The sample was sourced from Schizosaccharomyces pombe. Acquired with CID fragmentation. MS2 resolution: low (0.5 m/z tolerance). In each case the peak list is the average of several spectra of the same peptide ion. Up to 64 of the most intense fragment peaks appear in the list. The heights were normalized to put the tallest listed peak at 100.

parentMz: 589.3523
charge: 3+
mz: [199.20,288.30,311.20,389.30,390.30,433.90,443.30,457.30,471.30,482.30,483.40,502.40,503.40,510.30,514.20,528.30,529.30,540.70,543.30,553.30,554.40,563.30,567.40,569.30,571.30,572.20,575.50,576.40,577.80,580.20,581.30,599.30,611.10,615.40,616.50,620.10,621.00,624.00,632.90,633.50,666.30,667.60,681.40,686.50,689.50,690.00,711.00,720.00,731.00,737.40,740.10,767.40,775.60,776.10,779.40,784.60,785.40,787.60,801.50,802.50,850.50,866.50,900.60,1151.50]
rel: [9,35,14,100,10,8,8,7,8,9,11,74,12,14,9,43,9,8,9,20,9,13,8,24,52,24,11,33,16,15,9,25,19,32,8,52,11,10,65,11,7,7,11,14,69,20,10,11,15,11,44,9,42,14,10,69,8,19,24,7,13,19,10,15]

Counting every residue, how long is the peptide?
A total of 17 residues.

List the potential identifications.
#1 VVESLAPAVVDAILTIR, probability 0.99

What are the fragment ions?
199.20 -> b2, 288.30 -> y2, 389.30 -> y3, 390.30 -> y3 M+1, 433.90 -> b9++, 483.40 -> b10++, 502.40 -> y4, 503.40 -> y4 M+1, 510.30 -> b5-H2O, 528.30 -> b5, 529.30 -> b5 M+1, 540.70 -> b11++, 567.40 -> b12-H2O++, 571.30 -> a6, 575.50 -> y11-H2O++, 576.40 -> b12++, 599.30 -> b6, 615.40 -> y5, 616.50 -> y5 M+1, 620.10 -> y12++, 624.00 -> b13-H2O++, 632.90 -> b13++, 667.60 -> y13-H2O++, 686.50 -> y6, 689.50 -> b14++, 720.00 -> y14++, 731.00 -> b15-H2O++, 740.10 -> b15++, 767.40 -> b8, 775.60 -> y15-H2O++, 784.60 -> y15++, 787.60 -> b16-H2O++, 801.50 -> y7, 802.50 -> y7 M+1, 866.50 -> b9, 900.60 -> y8, 1151.50 -> b12